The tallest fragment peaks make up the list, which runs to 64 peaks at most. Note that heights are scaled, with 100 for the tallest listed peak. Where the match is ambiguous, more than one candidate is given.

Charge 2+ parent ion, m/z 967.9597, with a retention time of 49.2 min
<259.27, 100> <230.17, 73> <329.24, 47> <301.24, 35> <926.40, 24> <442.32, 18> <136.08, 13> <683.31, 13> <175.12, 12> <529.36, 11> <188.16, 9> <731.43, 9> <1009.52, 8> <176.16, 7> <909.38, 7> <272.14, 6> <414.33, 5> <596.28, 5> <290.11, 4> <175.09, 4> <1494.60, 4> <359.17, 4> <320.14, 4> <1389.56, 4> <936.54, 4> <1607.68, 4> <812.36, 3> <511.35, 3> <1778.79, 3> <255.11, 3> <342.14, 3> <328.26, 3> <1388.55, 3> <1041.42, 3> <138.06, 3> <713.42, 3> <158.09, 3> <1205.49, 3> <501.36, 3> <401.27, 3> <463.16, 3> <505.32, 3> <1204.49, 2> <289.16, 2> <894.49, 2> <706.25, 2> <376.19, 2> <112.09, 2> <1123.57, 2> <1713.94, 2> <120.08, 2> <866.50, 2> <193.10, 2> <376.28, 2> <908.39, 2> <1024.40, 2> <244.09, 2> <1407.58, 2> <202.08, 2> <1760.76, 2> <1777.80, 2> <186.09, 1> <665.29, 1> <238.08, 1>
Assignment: (+229.16)-VISW(+15.99)YDNESGYSNR (confidence 90%)
Modifications: a TMT 6/10/11-plex tag on the N-terminus and oxidation on W4 | Chemical formula: C82[13C]4H124N21[15N]O29 | Calculated mass: 1933.9009 Da | Precursor error: +2.0 ppm | Explained intensity: 66%
Fragment annotation:
ion	m/z
intact tag	230.17
b(1)	329.24
a(1)	301.24
y(8)	926.40
b(2)	442.32
immonium Y	136.08
y(6)	683.31
y(1)	175.12
b(3)	529.36
b(4)	731.43
b(6)	1009.52
y(8)-NH3	909.38
y(2)-NH3	272.14
a(2)	414.33
y(5)	596.28
internal SW(+15.99)	290.11
y(3)-NH3	359.17
y(11)-H2O+i	1389.56
y(7)	812.36
b(3)-H2O	511.35
y(11)-H2O	1388.55
y(9)	1041.42
b(4)-H2O	713.42
y(1)-NH3	158.09
y(10)+i	1205.49
a(3)	501.36
y(10)	1204.49
y(2)	289.16
b(5)	894.49
y(3)	376.19
immonium R-NH3	112.09
b(7)	1123.57
a(5)	866.50
y(8)-H2O	908.39
y(9)-NH3	1024.40
internal NE	244.09
internal SN	202.08

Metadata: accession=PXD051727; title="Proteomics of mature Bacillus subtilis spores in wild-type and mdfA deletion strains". The sample comes from Bacillus subtilis PY79. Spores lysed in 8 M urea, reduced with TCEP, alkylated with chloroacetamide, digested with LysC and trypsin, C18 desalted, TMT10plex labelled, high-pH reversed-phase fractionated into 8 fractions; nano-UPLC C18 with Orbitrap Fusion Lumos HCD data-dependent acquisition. Conditions of this sample: strain: PY79; material: mature spores; extract: high pH reversed-phase peptide fraction; fraction: 3. The peptides come from proteins digested with trypsin.